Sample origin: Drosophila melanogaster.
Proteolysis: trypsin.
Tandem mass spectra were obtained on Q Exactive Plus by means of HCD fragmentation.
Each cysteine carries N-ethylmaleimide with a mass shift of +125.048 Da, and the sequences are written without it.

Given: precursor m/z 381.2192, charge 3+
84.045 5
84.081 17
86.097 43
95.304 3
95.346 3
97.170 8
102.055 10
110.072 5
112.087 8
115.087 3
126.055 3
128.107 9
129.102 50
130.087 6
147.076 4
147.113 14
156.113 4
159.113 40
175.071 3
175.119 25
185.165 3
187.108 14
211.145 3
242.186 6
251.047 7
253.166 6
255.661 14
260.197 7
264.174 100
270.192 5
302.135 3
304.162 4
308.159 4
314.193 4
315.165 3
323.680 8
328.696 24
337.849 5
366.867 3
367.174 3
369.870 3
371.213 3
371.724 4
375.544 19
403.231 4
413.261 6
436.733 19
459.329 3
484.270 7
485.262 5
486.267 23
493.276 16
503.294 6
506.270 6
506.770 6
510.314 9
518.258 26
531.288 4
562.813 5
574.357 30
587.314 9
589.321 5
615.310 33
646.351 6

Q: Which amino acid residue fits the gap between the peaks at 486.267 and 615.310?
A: The step is 129.043; glutamate (E) has residue mass 129.043 and matches it.

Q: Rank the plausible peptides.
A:
#1 LRSEEPVRR (prob. 99%)

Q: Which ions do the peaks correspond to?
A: 264.174 -> y4^2, 86.097 -> immonium L/I, 615.310 -> b5, 175.119 -> y1, 328.696 -> y5^2, 486.267 -> b4, 436.733 -> y7^2, 375.544 -> precursor-NH3^3, 255.661 -> y4-NH3^2, 102.055 -> immonium E, 510.314 -> y4-NH3, 587.314 -> a5, 112.087 -> immonium R-NH3, 484.270 -> b8^2, 506.770 -> y8-NH3^2 isotope, 413.261 -> y3-NH3, 253.166 -> b2-NH3, 506.270 -> y8-NH3^2, 84.045 -> immonium E-H2O, 270.192 -> b2, 308.159 -> b5^2, 314.193 -> y2-NH3

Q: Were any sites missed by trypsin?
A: Yes, 2; the enzyme did not cut after R2 and R8.